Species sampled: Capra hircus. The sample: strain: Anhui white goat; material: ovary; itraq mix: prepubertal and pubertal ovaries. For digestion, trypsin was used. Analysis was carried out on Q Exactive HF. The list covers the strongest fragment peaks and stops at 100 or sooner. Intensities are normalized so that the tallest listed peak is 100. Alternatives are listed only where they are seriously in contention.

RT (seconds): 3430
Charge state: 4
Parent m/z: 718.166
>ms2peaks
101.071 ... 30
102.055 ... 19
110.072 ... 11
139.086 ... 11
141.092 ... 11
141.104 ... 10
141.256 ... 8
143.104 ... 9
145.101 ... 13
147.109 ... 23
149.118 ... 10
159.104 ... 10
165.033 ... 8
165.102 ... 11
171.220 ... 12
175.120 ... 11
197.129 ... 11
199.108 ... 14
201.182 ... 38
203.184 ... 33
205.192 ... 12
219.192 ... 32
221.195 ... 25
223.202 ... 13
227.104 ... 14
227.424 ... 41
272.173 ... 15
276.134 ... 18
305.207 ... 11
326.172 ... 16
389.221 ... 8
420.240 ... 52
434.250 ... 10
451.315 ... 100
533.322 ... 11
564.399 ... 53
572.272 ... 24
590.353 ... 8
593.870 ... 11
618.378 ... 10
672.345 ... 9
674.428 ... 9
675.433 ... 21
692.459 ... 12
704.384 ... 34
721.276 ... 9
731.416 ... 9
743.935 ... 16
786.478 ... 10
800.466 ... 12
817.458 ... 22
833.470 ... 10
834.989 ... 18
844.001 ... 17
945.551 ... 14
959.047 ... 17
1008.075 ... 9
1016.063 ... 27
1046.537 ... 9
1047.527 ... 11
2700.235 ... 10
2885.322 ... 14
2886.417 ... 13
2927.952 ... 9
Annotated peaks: 101.071 -> Imm-Q, 102.055 -> Imm-E, 420.240 -> b1, 451.315 -> y1, 533.322 -> b2, 564.399 -> y2, 590.353 -> b3, 675.433 -> y3-NH3, 692.459 -> y3, 704.384 -> b4, 743.935 -> b11^2+, 800.466 -> b12^2+, 817.458 -> b5, 834.989 -> b13-H2O^2+, 844.001 -> b13^2+, 959.047 -> b15^2+, 1016.063 -> b16^2+
Top candidate: [iTRAQ8plex]-DLGNLVLRPFGLSTENFQIK[iTRAQ8plex] - 0.99
Modified residues: an iTRAQ 8-plex tag on the N-terminus and an iTRAQ 8-plex tag on K20
Monoisotopic mass: 2868.6323 Da
Cleavages seen: 13 of 19
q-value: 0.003
Neutral mass: 2868.635 Da
Order taken from the database: V6-G11, T14-E15